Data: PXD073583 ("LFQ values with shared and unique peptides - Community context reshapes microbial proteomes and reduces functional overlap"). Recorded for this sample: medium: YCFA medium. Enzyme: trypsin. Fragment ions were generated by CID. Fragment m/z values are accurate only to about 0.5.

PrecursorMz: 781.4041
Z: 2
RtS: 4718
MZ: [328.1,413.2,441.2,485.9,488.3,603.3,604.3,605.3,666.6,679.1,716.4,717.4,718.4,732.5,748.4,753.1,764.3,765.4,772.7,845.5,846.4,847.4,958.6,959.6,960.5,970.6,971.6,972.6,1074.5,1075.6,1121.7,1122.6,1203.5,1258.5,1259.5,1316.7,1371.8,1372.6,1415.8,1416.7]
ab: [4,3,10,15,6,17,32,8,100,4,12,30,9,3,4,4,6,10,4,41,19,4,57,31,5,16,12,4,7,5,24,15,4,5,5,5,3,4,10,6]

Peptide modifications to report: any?
No modifications to list.

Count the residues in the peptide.
The peptide has 13 residues.

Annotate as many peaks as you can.
488.3 y4
603.3 y5 +D
716.4 y6 +L
845.5 y7 +E
958.6 y8 +I
1121.7 y9 +Y
666.6 y11 2+ +PL
328.1 b3 +DDP
441.2 b4 +L
604.3 b5 +Y
717.4 b6 +I
846.4 b7 +E
1074.5 b9 +LD
1203.5 b10 +E
1316.7 b11 +I
1415.8 b12 +V
413.2 a4
605.3 b5 iso1
718.4 b6 iso1
847.4 b7 iso1
1075.6 b9 iso1
1122.6 y9 iso1
1416.7 b12 iso1

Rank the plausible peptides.
DDPLYIELDEIVK
Assignment confidence: 99%
Close rivals: none close

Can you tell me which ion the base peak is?
m/z 666.6 corresponds to y11 2+, i.e. the last 11 residues (PLYIELDEIVK), charge 2+.